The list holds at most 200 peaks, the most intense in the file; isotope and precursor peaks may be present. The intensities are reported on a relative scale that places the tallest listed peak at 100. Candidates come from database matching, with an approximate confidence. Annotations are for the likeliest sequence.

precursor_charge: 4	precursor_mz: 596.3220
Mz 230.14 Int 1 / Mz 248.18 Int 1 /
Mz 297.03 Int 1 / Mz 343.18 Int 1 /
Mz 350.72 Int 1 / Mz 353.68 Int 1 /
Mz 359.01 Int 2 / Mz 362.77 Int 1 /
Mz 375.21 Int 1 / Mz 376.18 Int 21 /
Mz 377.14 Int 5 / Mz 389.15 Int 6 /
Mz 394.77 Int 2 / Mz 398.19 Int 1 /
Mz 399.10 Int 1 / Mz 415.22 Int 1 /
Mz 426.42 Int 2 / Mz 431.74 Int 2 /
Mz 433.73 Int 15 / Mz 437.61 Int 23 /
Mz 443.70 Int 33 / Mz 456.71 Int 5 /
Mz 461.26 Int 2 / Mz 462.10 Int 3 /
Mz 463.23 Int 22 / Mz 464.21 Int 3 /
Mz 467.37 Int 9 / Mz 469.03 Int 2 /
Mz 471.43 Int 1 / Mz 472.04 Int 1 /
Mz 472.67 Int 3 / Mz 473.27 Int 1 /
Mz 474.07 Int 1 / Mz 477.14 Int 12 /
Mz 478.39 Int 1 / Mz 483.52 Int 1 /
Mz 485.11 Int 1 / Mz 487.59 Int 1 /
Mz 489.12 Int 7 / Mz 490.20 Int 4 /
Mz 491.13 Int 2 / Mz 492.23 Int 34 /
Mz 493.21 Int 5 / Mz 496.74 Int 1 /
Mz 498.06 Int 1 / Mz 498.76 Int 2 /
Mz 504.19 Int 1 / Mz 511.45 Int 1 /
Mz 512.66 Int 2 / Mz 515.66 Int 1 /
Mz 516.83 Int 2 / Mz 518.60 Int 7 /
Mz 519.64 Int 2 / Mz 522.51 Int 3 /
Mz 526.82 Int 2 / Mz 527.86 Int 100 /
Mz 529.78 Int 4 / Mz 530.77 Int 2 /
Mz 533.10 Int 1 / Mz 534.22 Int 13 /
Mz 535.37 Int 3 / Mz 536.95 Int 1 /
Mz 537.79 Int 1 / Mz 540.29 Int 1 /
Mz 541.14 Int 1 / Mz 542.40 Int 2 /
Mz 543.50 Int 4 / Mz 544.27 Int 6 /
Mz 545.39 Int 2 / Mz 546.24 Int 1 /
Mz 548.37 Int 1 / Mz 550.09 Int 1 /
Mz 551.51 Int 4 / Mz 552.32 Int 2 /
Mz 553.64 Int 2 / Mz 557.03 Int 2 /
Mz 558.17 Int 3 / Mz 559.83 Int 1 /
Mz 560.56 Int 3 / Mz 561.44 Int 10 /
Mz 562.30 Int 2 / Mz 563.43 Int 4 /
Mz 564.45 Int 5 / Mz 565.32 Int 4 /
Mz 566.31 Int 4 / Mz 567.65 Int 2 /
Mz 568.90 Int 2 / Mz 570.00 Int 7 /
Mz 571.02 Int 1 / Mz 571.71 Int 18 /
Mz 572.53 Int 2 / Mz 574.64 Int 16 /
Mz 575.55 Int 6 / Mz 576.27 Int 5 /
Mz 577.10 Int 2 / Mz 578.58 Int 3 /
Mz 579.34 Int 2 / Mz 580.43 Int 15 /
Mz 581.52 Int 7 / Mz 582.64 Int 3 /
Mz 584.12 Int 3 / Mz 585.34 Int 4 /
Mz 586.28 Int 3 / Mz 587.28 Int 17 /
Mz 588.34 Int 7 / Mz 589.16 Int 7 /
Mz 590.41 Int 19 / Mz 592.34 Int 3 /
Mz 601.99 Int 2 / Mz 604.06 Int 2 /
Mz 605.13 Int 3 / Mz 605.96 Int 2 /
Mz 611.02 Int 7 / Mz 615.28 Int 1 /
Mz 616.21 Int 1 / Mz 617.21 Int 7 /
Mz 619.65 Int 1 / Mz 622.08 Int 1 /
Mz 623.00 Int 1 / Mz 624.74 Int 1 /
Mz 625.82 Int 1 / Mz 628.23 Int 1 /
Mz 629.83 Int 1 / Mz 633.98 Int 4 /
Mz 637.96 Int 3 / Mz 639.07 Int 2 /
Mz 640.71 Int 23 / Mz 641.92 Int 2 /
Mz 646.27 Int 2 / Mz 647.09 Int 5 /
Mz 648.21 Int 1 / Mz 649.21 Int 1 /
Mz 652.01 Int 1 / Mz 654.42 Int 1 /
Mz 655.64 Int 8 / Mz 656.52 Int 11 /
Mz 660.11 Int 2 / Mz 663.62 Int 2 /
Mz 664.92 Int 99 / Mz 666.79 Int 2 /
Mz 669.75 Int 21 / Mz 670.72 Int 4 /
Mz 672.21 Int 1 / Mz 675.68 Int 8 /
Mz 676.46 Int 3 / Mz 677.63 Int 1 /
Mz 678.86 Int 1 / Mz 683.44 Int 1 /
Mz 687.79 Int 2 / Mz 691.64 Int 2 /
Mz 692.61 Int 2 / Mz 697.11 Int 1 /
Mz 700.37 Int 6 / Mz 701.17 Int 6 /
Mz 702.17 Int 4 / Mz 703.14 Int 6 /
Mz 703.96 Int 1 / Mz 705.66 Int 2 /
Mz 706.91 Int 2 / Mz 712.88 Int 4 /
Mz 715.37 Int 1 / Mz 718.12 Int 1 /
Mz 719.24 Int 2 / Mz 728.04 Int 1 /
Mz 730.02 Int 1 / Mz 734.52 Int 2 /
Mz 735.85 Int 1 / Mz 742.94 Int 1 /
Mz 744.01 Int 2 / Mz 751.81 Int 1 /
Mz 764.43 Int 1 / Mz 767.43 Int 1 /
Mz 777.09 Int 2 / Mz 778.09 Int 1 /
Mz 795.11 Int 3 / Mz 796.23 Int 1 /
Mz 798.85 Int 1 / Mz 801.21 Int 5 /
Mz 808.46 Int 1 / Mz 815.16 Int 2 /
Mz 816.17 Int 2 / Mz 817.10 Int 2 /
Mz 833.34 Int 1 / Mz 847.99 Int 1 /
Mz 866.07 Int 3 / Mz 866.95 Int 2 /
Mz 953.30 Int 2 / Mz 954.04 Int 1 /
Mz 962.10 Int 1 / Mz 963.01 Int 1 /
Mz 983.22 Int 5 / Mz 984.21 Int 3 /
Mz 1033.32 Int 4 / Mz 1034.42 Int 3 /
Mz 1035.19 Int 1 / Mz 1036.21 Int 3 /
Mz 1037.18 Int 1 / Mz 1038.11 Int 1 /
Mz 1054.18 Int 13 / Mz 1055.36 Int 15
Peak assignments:
| m/z | ion |
|---|---|
| 376.18 | y1 +K(tmt) |
| 463.23 | y2 +S |
| 534.22 | y3 +A |
| 664.92 | y13++ |
| 492.23 | b8++ |
| 527.86 | b9++ +A |
| 640.71 | b12++ +PGA |
| 675.68 | b13++ +A |
| 587.28 | y4-H2O |
| 377.14 | y1 iso1 |
| 464.21 | y2 iso1 |
| 535.37 | y3 iso1 |
| 588.34 | y4-H2O iso1 |
Ranking:
* (tmt)-EPLGNDGAAPGAAPVSGSAASK(tmt) [very likely, 90%]
Chemical formula: C96[13C]8H170N26[15N]2O35 | Precursor mass error: -0.1 ppm | Cleavages seen: 7 of 21 | Source protein: Vacuolar protein sorting-associated protein 11 homolog (Vps11, Q91W86) | Protein positions: 20-41 | Species: Mus musculus | Measured neutral mass: 2381.259 Da | Residues the ladder does not order: E1-A8, P10-A12, P14-A19

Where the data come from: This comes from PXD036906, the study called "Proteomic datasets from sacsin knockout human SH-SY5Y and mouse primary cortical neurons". Biological source: Mus musculus. Digestion was done with trypsin. Fragment ions were generated by CID. Fragment masses are of low resolution, good to about 0.5 m/z.